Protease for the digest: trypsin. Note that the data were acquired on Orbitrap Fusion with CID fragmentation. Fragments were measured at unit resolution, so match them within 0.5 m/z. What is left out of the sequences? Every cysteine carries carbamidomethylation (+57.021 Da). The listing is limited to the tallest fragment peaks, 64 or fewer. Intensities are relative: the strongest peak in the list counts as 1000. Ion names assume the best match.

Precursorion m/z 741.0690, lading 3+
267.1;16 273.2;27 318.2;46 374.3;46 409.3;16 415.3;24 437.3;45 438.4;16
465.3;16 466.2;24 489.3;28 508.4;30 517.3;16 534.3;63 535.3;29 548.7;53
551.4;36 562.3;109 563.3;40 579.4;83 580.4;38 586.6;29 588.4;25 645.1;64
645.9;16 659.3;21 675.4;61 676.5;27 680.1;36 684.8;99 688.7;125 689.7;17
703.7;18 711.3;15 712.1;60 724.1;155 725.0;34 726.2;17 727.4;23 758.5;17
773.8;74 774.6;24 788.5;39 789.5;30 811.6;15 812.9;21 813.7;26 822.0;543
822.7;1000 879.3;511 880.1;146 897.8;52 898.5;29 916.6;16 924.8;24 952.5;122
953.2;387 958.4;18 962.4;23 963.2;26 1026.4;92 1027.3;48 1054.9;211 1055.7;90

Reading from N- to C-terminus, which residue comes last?
It is arginine (R).

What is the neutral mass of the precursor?
Subtract 1.00728 from the m/z and multiply the result by 3: 2220.185 Da.

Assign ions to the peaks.
374.3 [y3 +QAR]; 489.3 [y4 +D]; 588.4 [y5 +V]; 675.4 [y6 +S]; 788.5 [y7 +L]; 688.7 [y13^2]; 724.1 [y14^2 +A]; 822.0 [y16^2 +PV]; 879.3 [y17^2 +N]; 952.5 [y18^2 +F]; 1026.4 [y19^2 +F]; 684.8 [y19^3]; 1054.9 [y20^2 +G]; 318.2 [b3 +IGF]; 579.4 [b5 +FN]; 924.8 [b18^2]; 898.5 [y8-H2O]; 562.3 [b5-NH3]; 563.3 [b5-NH3 13C]; 580.4 [b5 13C]

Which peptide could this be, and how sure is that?
IGFFNPVASGSEVKLSVDQAR
Match confidence: secure, 99%

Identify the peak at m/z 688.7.
mz=688.7; ion=y13^2; description=the last 13 residues (SGSEVKLSVDQAR), charge 2+

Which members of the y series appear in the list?
y3, y4, y5, y6, y7, y13, y14, y16, y17, y18, y19 and y20.

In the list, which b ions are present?
b3, b5 and b18.

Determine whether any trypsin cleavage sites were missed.
Yes, 1; the enzyme did not cut after K14.